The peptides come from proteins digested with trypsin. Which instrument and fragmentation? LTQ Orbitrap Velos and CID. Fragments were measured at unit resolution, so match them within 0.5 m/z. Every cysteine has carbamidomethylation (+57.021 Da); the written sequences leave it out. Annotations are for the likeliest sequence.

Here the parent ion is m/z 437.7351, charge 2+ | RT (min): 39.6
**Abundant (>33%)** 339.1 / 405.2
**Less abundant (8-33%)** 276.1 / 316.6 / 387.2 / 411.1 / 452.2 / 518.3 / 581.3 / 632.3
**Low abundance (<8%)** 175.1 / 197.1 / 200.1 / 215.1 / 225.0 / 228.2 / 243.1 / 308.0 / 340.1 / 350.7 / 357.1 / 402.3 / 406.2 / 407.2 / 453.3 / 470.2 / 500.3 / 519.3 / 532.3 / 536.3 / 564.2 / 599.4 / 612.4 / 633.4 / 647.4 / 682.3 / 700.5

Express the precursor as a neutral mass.
873.456 Da; that is (m/z − 1.00728) times 2.

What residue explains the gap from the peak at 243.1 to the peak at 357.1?
Gap 114.0: asparagine (N), residue mass 114.0.

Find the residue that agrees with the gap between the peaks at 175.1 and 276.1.
Delta = 101.0; match: threonine (T) (residue mass 101.0).

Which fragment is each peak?
y1 = 175.1; a2 = 215.1; b2-18 = 225.0; b2 = 243.1; y2 = 276.1; y5(2+) = 316.6; b3-18 = 339.1; b3 = 357.1; y3-18 = 387.2; y3 = 405.2; y3+i = 406.2; b4-18 = 452.2; b4 = 470.2; y4 = 518.3; y4+i = 519.3; b5-18 = 581.3; y5 = 632.3; y5+i = 633.4

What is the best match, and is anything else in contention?
ELNIETR, probability 99%